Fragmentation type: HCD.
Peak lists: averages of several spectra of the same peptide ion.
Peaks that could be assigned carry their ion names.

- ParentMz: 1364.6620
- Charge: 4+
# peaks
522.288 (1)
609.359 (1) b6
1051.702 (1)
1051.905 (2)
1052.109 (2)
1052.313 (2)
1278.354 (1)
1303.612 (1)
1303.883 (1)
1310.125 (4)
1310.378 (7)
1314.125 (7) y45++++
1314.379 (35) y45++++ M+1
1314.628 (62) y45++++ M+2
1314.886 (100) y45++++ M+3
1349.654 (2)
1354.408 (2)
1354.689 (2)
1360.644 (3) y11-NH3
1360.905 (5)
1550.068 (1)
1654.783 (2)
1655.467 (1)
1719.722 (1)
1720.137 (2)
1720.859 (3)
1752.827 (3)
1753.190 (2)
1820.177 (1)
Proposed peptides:
  TTPPVLDSDGSFFLYSKLTVDKSRWQQGNVFSC[Carbamidomethyl]SVMHEALHNHYTQK | possible, 60%
  another sequence or form | possible, 40%